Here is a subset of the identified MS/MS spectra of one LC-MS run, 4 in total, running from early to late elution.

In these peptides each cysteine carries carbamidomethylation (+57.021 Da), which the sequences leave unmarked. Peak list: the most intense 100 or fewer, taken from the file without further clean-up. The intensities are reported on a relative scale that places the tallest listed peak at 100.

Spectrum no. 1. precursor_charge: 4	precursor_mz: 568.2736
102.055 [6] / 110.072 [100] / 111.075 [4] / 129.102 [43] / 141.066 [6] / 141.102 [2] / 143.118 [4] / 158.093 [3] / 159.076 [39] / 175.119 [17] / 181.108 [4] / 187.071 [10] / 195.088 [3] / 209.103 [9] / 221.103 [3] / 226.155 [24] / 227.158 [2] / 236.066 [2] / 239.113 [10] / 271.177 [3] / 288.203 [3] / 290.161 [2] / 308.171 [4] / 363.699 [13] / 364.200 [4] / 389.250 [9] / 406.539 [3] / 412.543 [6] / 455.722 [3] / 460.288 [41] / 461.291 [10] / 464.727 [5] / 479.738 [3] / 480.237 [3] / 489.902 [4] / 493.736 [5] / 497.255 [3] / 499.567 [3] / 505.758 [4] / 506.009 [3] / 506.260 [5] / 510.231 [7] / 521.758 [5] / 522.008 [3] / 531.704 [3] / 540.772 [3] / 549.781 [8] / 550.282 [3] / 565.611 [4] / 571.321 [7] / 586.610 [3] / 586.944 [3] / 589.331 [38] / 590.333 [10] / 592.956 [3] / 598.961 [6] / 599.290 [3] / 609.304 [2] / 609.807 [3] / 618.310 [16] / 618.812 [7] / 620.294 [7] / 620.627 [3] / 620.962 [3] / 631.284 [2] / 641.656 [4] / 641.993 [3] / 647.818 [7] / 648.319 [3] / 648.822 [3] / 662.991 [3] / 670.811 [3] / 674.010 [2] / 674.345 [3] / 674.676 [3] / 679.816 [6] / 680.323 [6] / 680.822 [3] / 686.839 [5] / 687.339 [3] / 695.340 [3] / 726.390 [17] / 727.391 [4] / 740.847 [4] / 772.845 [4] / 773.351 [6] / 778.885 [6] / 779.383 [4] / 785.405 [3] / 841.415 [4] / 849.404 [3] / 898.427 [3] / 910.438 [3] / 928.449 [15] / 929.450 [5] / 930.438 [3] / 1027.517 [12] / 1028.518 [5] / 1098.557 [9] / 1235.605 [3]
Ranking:
* DAPKTHM(+15.99)THHAVSDHEATLR - 99%
Labelled peaks: 102.06 -> Imm-E; 110.07 -> Imm-H; 111.08 -> Imm-H+i; 158.09 -> y1-NH3; 159.08 -> a2; 175.12 -> y1; 181.11 -> HA-CO internal; 187.07 -> b2; 209.10 -> HA internal; 221.10 -> TH-H2O internal; 226.16 -> PK internal; 227.16 -> PK internal+i; 239.11 -> TH internal; 271.18 -> y2-NH3; 288.20 -> y2; 308.17 -> HAV internal; 363.70 -> y6(2+); 364.20 -> y6(2+)+i; 389.25 -> y3; 412.54 -> y11(3+); 455.72 -> y8-H2O(2+); 460.29 -> y4; 461.29 -> y4+i; 464.73 -> y8(2+); 521.76 -> y18(4+); 522.01 -> y18(4+)+i; 540.77 -> y10-H2O(2+); 549.78 -> y10(2+); 550.28 -> y10(2+)+i; 571.32 -> y5-H2O; 586.61 -> y15(3+); 586.94 -> y15(3+)+i; 589.33 -> y5; 590.33 -> y5+i; 609.30 -> y11-H2O(2+); 618.31 -> y11(2+); 618.81 -> y11(2+)+i; 620.29 -> y16(3+); 620.63 -> y16(3+)+i; 620.96 -> y16(3+)+2i; 662.99 -> y17(3+); 686.84 -> y12(2+); 687.34 -> y12(2+)+i; 695.34 -> y18(3+); 726.39 -> y6; 727.39 -> y6+i; 772.85 -> b14(2+); 773.35 -> b14(2+)+i; 841.42 -> y7; 910.44 -> y8-H2O; 928.45 -> y8; 929.45 -> y8+i; 1027.52 -> y9; 1028.52 -> y9+i; 1098.56 -> y10; 1235.61 -> y11

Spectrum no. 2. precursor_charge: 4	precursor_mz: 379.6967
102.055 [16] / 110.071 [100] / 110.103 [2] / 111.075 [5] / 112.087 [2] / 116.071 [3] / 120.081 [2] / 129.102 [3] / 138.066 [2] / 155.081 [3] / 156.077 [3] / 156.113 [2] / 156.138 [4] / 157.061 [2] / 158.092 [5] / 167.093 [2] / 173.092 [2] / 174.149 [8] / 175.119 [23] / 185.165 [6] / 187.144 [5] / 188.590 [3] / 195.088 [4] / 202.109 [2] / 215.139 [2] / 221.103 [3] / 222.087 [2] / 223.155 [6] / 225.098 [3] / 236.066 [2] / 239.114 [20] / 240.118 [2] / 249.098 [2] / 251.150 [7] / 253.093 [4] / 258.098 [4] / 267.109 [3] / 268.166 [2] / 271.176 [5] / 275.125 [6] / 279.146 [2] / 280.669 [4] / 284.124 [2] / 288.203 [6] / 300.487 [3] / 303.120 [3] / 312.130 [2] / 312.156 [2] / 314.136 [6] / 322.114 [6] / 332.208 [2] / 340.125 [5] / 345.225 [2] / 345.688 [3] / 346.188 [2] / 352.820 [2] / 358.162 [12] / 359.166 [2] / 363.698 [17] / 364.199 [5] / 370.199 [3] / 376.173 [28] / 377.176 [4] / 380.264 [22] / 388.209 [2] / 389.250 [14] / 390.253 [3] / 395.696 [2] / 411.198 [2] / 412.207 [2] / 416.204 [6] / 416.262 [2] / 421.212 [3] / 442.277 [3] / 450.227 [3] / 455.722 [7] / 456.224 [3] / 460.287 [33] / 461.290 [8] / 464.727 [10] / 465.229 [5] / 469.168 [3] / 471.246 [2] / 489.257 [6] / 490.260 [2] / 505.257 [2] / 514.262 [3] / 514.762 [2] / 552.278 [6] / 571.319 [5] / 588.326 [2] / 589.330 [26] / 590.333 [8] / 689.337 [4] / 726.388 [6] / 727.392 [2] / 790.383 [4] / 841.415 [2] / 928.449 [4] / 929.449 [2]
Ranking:
* THHLVSDHEATLR - 99%
Labelled peaks: 102.06 -> Imm-E; 110.07 -> Imm-H; 111.08 -> Imm-H+i; 112.09 -> Imm-R-NH3; 155.08 -> AT-H2O internal; 158.09 -> y1-NH3; 173.09 -> AT internal; 175.12 -> y1; 187.14 -> TL-CO internal; 188.59 -> b3(2+); 215.14 -> TL internal; 221.10 -> b2-H2O; 223.16 -> HL-CO internal; 225.10 -> DH-CO internal; 239.11 -> b2; 240.12 -> b2+i; 249.10 -> HE-H2O internal; 251.15 -> HL internal; 253.09 -> DH internal; 267.11 -> HE internal; 271.18 -> y2-NH3; 275.13 -> HH internal; 288.20 -> y2; 322.11 -> SDH-H2O internal; 340.13 -> SDH internal; 358.16 -> b3-H2O; 359.17 -> b3-H2O+i; 363.70 -> y6(2+); 364.20 -> y6(2+)+i; 376.17 -> b3; 377.18 -> b3+i; 388.21 -> HHL internal; 389.25 -> y3; 390.25 -> y3+i; 395.70 -> b7(2+); 412.21 -> y7-H2O(2+); 421.21 -> y7(2+); 442.28 -> y4-H2O; 455.72 -> y8-H2O(2+); 456.22 -> y8-H2O(2+)+i; 460.29 -> y4; 461.29 -> y4+i; 464.73 -> y8(2+); 465.23 -> y8(2+)+i; 469.17 -> SDHE internal; 471.25 -> b4-H2O; 489.26 -> b4; 490.26 -> b4+i; 505.26 -> y9-H2O(2+); 514.26 -> y9(2+); 514.76 -> y9(2+)+i; 571.32 -> y5-H2O; 588.33 -> b5; 589.33 -> y5; 590.33 -> y5+i; 726.39 -> y6; 727.39 -> y6+i; 790.38 -> b7; 841.42 -> y7; 928.45 -> y8; 929.45 -> y8+i

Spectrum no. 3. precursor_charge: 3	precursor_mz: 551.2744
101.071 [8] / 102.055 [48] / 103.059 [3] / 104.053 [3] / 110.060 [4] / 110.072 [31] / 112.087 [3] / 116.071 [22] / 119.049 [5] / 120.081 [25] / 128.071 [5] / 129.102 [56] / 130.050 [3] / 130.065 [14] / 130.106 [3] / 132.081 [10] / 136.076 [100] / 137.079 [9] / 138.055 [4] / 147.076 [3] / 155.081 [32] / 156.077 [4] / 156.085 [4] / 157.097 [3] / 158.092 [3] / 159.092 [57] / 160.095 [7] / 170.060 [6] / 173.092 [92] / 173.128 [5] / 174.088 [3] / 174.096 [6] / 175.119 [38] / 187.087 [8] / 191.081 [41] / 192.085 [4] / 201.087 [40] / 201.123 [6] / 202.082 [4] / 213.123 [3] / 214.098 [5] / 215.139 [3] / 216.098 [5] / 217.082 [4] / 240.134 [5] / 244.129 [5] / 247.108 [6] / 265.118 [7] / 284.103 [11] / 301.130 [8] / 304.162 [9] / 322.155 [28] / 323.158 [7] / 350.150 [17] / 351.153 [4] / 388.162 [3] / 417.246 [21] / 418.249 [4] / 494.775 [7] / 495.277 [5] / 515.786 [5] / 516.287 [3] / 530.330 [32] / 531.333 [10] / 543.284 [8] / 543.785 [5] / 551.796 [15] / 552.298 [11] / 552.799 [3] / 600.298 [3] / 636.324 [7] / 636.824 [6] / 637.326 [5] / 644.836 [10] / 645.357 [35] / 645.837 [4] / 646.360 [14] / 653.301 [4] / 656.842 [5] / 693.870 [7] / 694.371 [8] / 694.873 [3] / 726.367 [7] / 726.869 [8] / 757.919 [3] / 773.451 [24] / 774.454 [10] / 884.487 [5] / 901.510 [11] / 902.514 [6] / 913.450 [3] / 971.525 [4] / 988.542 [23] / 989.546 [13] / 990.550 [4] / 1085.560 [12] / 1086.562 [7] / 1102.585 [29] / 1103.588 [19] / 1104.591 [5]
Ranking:
* AEYWNSQKDLLER - 99%
Labelled peaks: 101.07 -> Imm-Q; 102.06 -> Imm-E; 103.06 -> Imm-E+i; 112.09 -> Imm-R-NH3; 136.08 -> Imm-Y; 137.08 -> Imm-Y+i; 158.09 -> y1-NH3; 159.09 -> Imm-W; 160.10 -> Imm-W+i; 173.09 -> a2; 174.09 -> NS-CO internal; 174.10 -> a2+i; 175.12 -> y1; 201.09 -> b2; 202.08 -> NS internal; 216.10 -> SQ internal; 244.13 -> KD internal; 301.13 -> WN internal; 304.16 -> y2; 322.16 -> YW-CO internal; 323.16 -> YW-CO internal+i; 350.15 -> YW internal; 351.15 -> YW internal+i; 388.16 -> WNS internal; 417.25 -> y3; 418.25 -> y3+i; 494.78 -> y8(2+); 495.28 -> y8(2+)+i; 530.33 -> y4; 531.33 -> y4+i; 543.28 -> y9-NH3(2+); 543.79 -> y9-NH3(2+)+i; 636.32 -> y10-NH3(2+); 636.82 -> y10-NH3(2+)+i; 637.33 -> y10-NH3(2+)+2i; 644.84 -> y10(2+); 645.36 -> y5; 646.36 -> y5+i; 726.37 -> y11(2+); 726.87 -> y11(2+)+i; 773.45 -> y6; 774.45 -> y6+i; 884.49 -> y7-NH3; 901.51 -> y7; 902.51 -> y7+i; 988.54 -> y8; 989.55 -> y8+i; 990.55 -> y8+2i; 1085.56 -> y9-NH3; 1086.56 -> y9-NH3+i; 1102.59 -> y9; 1103.59 -> y9+i; 1104.59 -> y9+2i

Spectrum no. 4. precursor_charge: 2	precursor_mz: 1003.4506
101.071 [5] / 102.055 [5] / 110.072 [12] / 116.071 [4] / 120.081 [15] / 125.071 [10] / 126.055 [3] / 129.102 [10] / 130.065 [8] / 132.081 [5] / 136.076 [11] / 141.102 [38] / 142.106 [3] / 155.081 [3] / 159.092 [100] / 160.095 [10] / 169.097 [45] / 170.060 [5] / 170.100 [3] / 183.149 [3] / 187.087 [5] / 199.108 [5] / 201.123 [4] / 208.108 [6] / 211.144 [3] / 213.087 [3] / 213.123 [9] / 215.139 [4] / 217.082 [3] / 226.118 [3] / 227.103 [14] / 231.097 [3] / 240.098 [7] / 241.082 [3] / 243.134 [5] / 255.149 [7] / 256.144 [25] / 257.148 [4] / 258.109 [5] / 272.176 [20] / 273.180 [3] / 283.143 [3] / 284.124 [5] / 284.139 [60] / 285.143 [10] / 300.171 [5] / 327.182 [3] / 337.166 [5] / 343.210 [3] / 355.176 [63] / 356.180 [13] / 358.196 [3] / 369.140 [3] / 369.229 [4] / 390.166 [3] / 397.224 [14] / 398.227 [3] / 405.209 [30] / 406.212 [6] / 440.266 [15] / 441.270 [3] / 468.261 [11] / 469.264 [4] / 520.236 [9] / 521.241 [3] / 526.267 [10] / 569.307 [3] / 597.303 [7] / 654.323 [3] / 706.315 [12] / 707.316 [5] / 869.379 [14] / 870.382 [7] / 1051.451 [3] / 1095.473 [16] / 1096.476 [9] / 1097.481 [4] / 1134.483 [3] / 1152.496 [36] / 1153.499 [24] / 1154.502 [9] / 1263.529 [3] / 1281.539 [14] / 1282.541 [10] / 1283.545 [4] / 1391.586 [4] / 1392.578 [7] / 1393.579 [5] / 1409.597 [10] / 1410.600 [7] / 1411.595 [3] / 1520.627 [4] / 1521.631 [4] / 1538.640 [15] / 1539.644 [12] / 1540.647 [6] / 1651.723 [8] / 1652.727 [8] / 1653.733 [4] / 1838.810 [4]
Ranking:
* APWIEQEGPEYWDRET - 99%
Labelled peaks: 101.07 -> Imm-Q; 102.06 -> y1-H2O; 136.08 -> Imm-Y; 141.10 -> a2; 142.11 -> a2+i; 155.08 -> GP internal; 159.09 -> Imm-W; 160.10 -> Imm-W+i; 169.10 -> b2; 170.10 -> b2+i; 199.11 -> PE-CO internal; 215.14 -> IE-CO internal; 227.10 -> PE internal; 231.10 -> y2-H2O; 240.10 -> EQ-H2O internal; 243.13 -> IE internal; 256.14 -> PW-CO internal; 257.15 -> PW-CO internal+i; 258.11 -> EQ internal; 272.18 -> WI-CO internal; 273.18 -> WI-CO internal+i; 284.12 -> EGP internal; 284.14 -> PW internal; 285.14 -> PW internal+i; 300.17 -> WI internal; 327.18 -> a3; 337.17 -> b3-H2O; 355.18 -> b3; 356.18 -> b3+i; 390.17 -> PEY internal; 397.22 -> PWI internal; 398.23 -> PWI internal+i; 405.21 -> y3; 406.21 -> y3+i; 440.27 -> a4; 441.27 -> a4+i; 468.26 -> b4; 469.26 -> b4+i; 520.24 -> y4; 521.24 -> y4+i; 526.27 -> PWIE internal; 569.31 -> a5; 597.30 -> b5; 654.32 -> PWIEQ internal; 706.32 -> y5; 707.32 -> y5+i; 869.38 -> y6; 870.38 -> y6+i; 1095.47 -> y8; 1096.48 -> y8+i; 1097.48 -> y8+2i; 1134.48 -> y9-H2O; 1152.50 -> y9; 1153.50 -> y9+i; 1154.50 -> y9+2i; 1263.53 -> y10-H2O; 1281.54 -> y10; 1282.54 -> y10+i; 1283.55 -> y10+2i; 1391.59 -> y11-H2O; 1392.58 -> y11-NH3; 1393.58 -> y11-NH3+i; 1409.60 -> y11; 1410.60 -> y11+i; 1411.60 -> y11+2i; 1520.63 -> y12-H2O; 1521.63 -> y12-H2O+i; 1538.64 -> y12; 1539.64 -> y12+i; 1540.65 -> y12+2i; 1651.72 -> y13; 1652.73 -> y13+i; 1653.73 -> y13+2i

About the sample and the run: This sample is of Homo sapiens origin. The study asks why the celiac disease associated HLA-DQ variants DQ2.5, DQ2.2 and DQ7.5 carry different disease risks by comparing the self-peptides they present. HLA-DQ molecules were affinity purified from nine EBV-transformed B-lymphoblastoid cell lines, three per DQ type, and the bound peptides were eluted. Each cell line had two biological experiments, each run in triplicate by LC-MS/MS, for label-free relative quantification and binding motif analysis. Fragmented by HCD.